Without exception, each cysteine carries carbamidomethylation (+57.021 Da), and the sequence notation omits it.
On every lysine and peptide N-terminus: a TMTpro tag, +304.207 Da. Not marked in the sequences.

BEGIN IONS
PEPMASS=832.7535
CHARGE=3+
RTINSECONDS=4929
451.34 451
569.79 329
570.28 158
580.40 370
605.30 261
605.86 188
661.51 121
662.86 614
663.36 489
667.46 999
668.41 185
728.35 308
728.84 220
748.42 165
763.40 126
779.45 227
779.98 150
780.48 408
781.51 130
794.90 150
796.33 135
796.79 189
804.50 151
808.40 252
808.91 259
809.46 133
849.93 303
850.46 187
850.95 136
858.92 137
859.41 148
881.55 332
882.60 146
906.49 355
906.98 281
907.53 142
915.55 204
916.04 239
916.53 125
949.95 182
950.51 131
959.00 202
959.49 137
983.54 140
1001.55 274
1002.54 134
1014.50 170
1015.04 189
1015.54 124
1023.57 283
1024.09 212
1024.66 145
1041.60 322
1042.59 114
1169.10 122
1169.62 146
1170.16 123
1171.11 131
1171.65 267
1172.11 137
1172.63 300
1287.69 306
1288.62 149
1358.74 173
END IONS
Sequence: AETFTFHADMCTLSEK
Probability: 0.99
Share of listed intensity explained: 60% | Bond coverage: 10 of 15 | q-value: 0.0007 | Peptide ends: one end was not made by the enzyme | Order taken from the database: A1-F6
Matched peaks: {"451.34": "y1", "569.79": "b7²⁺", "580.40": "y2", "605.30": "b8²⁺", "662.86": "b9²⁺", "667.46": "y3", "668.41": "y3 iso1", "728.35": "b10²⁺", "748.42": "y10²⁺", "780.48": "y4", "781.51": "y4 iso1", "808.40": "b11²⁺", "849.93": "b12-H2O²⁺", "858.92": "b12²⁺", "881.55": "y5", "882.60": "y5 iso1", "906.49": "b13-H2O²⁺", "915.55": "b13²⁺", "949.95": "b14-H2O²⁺", "959.00": "b14²⁺", "983.54": "b6-H2O", "1001.55": "b6", "1002.54": "b6 iso1", "1014.50": "b15-H2O²⁺", "1023.57": "b15²⁺ or y6-H2O", "1041.60": "y6", "1042.59": "y6 iso1", "1172.63": "y7", "1287.69": "y8", "1288.62": "y8 iso1", "1358.74": "y9"}

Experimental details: Sample from Macaca mulatta. Protease used: trypsin. Instrument | Orbitrap Fusion. The fragment scans are low resolution (about ±0.5 m/z).